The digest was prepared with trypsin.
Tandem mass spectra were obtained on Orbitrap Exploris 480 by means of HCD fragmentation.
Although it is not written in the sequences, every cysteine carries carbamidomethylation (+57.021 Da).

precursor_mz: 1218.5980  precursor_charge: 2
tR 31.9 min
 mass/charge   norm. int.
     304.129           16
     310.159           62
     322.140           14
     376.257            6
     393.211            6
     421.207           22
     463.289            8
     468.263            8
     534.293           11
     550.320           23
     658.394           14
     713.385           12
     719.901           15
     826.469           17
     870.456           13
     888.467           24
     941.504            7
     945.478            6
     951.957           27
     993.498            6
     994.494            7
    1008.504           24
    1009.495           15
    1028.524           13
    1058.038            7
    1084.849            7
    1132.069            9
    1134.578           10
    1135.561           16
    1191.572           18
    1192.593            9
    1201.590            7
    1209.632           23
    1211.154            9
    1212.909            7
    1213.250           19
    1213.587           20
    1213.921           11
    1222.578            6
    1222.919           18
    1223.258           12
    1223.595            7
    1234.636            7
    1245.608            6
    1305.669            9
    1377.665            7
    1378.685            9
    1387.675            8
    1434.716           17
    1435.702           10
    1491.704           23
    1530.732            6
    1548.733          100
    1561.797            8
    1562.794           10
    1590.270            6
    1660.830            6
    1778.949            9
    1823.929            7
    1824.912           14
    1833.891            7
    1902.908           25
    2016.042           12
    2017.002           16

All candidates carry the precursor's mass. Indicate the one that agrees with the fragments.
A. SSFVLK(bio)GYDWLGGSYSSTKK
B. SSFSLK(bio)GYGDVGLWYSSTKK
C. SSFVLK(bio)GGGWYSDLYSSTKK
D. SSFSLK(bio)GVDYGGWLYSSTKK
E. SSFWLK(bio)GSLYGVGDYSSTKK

The answer is C. Totals of matched b and y ions: 16 for A, 6 for B, 22 for C, 7 for D and 6 for E.

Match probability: 0.90
What each peak is:
m/z 304.129: b(3)-18
m/z 322.140: b(3)
m/z 376.257: y(3)
m/z 393.211: a(4)
m/z 421.207: b(4)
m/z 463.289: y(4)
m/z 468.263: internal-LK(bio)
m/z 534.293: b(5)
m/z 550.320: y(5)
m/z 713.385: y(6)
m/z 826.469: y(7)
m/z 870.456: b(6)-18
m/z 888.467: b(6)
m/z 941.504: y(8)
m/z 945.478: b(7)
m/z 951.957: y(15)^2
m/z 1008.504: y(16)^2
m/z 1028.524: y(9)
m/z 1058.038: y(17)^2
m/z 1191.572: y(10)
m/z 1245.608: b(10)
m/z 1377.665: y(11)
m/z 1434.716: y(12)
m/z 1491.704: y(13)
m/z 1530.732: y(14)-18
m/z 1548.733: y(14)
m/z 1902.908: y(15)